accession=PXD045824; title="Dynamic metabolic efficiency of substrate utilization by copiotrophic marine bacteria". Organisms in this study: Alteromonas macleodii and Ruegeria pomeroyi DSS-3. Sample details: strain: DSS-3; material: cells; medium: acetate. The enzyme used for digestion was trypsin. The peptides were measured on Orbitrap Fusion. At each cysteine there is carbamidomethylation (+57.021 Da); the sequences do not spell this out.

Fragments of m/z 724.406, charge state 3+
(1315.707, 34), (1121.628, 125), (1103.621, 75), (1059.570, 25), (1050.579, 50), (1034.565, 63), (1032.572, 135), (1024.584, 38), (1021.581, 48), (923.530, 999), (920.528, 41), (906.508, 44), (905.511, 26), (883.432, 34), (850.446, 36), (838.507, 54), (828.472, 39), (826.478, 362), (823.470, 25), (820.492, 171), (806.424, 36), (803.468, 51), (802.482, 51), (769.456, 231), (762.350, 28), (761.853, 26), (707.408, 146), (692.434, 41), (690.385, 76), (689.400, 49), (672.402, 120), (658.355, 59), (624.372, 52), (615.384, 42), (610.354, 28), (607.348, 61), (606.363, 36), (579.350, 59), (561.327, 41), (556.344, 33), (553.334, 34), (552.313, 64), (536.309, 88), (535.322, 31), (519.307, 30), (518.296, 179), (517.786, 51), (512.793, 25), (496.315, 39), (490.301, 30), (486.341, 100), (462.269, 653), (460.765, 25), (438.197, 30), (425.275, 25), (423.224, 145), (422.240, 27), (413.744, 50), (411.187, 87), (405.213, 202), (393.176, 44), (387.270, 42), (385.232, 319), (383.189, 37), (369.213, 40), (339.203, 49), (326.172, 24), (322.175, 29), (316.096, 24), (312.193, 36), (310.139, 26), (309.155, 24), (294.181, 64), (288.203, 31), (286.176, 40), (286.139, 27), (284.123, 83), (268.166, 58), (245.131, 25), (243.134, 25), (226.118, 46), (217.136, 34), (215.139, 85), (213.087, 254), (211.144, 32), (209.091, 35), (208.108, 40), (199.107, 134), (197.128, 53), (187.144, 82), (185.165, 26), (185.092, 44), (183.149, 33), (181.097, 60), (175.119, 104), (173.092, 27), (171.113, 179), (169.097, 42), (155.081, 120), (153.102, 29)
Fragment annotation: 155.08 -> PG internal, 171.11 -> PT-28 internal, 173.09 -> AT internal, 175.12 -> y1, 181.10 -> PT-18 internal, 183.15 -> PL-28 internal, 185.09 -> PD-28 internal, 187.14 -> LT-28 internal, 197.13 -> LT-18 internal, 199.11 -> PT internal, 208.11 -> b2-18, 209.09 -> b2-17, 211.14 -> PL internal, 213.09 -> PD internal, 215.14 -> LT internal, 226.12 -> b2, 268.17 -> TLA-18 internal, 284.12 -> PGE internal, 286.14 -> GEV internal, 286.18 -> TLA internal, 288.20 -> y2, 294.18 -> PLT-18 internal, 309.16 -> PGPG internal, 310.14 -> PDP internal, 312.19 -> PLT internal, 322.18 -> b3-17, 326.17 -> LPD internal, 339.20 -> b3, 383.19 -> PGEV internal, 385.23 -> y7^2+, 387.27 -> y3, 411.19 -> PDPT internal, 413.74 -> y8^2+, 422.24 -> b4-18, 423.22 -> b4-17, 425.28 -> PLTL internal, 438.20 -> PGPGE internal, 462.27 -> y9^2+, 486.34 -> y4, 496.32 -> PLTLA internal, 512.79 -> y10^2+, 535.32 -> b5-18, 536.31 -> b5-17, 552.31 -> y11-18^2+, 553.33 -> b5, 606.36 -> b6-18, 607.35 -> b6-17, 615.38 -> y5, 624.37 -> b6, 658.36 -> y13-18^2+, 672.40 -> y6, 707.41 -> b7-18, 769.46 -> y7, 820.49 -> b8-18, 826.48 -> y8, 838.51 -> b8, 906.51 -> y9-17, 923.53 -> y9, 1024.58 -> y10, 1032.57 -> b10-18, 1050.58 -> b10, 1103.62 -> y11-18, 1121.63 -> y11, 1315.71 -> y13-18
Putative IDs:
1) QPLTLATLPDPTPGPGEVVLR, very strong
Explained intensity: 79%; Organism: Ruegeria pomeroyi; Observed mass: 2170.196 Da; Order taken from the database: Q1-P2, T4-L5, T7-L8, P9-D10